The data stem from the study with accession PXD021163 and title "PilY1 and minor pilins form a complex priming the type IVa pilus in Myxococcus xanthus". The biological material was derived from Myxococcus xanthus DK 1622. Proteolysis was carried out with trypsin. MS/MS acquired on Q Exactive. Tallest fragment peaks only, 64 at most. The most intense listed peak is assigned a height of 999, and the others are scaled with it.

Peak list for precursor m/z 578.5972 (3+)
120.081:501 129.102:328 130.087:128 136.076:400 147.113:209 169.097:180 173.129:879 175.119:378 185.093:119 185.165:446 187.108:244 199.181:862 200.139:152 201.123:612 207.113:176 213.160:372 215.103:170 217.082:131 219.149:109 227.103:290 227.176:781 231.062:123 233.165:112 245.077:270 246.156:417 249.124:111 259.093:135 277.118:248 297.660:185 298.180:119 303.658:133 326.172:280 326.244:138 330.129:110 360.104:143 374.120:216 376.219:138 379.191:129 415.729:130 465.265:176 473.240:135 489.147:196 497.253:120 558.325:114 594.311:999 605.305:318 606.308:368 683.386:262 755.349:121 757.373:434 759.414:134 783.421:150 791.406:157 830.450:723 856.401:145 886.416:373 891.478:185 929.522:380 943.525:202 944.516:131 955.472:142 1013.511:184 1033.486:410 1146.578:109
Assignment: VDDEELFEYPGHGAR
Confidence in the match: very strong
Other contenders: nothing close
PTMs: none; Mass error: +0.3 ppm; Backbone bonds with an ion: 10 of 14; Measured neutral mass: 1732.770 Da
Peak annotations:
120.081 501 Imm-F
129.102 328 n/a
130.087 128 n/a
136.076 400 Imm-Y
147.113 209 n/a
169.097 180 n/a
173.129 879 n/a
175.119 378 y1
185.093 119 n/a
185.165 446 n/a
187.108 244 a2
199.181 862 n/a
200.139 152 n/a
201.123 612 n/a
207.113 176 n/a
213.160 372 n/a
215.103 170 b2
217.082 131 n/a
219.149 109 n/a
227.103 290 n/a
227.176 781 n/a
231.062 123 n/a
233.165 112 n/a
245.077 270 n/a
246.156 417 y2
249.124 111 n/a
259.093 135 n/a
277.118 248 n/a
297.660 185 y6(2+)
298.180 119 n/a
303.658 133 n/a
326.172 280 n/a
326.244 138 n/a
330.129 110 b3
360.104 143 internal DDE
374.120 216 internal DEE
376.219 138 n/a
379.191 129 y7(2+)
415.729 130 n/a
465.265 176 n/a
473.240 135 n/a
489.147 196 internal DDEE
497.253 120 y5
558.325 114 n/a
594.311 999 y6
605.305 318 n/a
606.308 368 n/a
683.386 262 n/a
755.349 121 n/a
757.373 434 y7
759.414 134 n/a
783.421 150 n/a
791.406 157 n/a
830.450 723 n/a
856.401 145 n/a
886.416 373 y8
891.478 185 n/a
929.522 380 n/a
943.525 202 n/a
944.516 131 n/a
955.472 142 n/a
1013.511 184 n/a
1033.486 410 y9
1146.578 109 y10
Another precursor seems to contribute: LLVFGHITQK (2+), giving y1 147.113, b2 227.176, b3 326.244, y3 376.219, y6 683.386, y7 830.450, y8 929.522